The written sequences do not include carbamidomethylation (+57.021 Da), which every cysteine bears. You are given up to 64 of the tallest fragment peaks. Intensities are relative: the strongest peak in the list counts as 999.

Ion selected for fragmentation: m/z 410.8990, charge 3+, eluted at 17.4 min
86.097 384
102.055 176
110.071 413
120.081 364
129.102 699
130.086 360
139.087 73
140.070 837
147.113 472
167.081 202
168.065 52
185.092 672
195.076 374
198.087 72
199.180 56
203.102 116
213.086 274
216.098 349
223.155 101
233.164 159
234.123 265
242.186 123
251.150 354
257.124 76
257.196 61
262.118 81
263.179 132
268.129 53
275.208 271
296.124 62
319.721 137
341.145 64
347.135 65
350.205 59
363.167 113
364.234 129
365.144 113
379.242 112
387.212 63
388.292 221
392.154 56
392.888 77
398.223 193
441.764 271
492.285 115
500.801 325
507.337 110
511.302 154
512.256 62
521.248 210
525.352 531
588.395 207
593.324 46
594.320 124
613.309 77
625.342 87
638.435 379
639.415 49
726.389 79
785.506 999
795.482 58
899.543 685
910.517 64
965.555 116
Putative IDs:
1) ETTNFLHIKK: secure, 99%
Modified residues: none | Monoisotopic mass: 1229.6768 Da | Precursor mass error: -1.3 ppm | Share of listed intensity explained: 67% | Bond coverage: 8 of 9 | Protein match: Glutathione S-transferase omega-like 2 (SMACR_01776, A0A8S9A670) | Protein positions: 376-385 | Organism: Sordaria macrospora | Residues the ladder does not order: E1-T2
Fragment matches:
147.113 y1 +K
275.208 y2 +K
388.292 y3 +I
525.352 y4 +H
263.179 y4^2
638.435 y5 +L
319.721 y5^2
785.506 y6 +F
899.543 y7 +N
500.801 y8^2 +T
129.102 y1-H2O
130.086 y1-NH3
257.196 y2-H2O
507.337 y4-H2O
441.764 y7-NH3^2
492.285 y8-NH3^2
213.086 b2-H2O
102.055 a1
203.102 a2
198.087 internal TN-H2O
216.098 internal TN
223.155 internal LH-CO
234.123 internal NF-CO
242.186 internal IK
251.150 internal LH
262.118 internal NF
363.167 internal TNF
364.234 internal LHI
511.302 internal FLHI
86.097 imm L/I
110.071 imm H
120.081 imm F

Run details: The sample was taken from Sordaria macrospora. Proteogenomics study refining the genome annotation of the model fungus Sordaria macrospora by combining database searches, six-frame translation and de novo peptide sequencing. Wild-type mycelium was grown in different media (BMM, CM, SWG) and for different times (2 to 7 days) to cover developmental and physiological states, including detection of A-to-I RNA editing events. Cleavage enzyme: trypsin.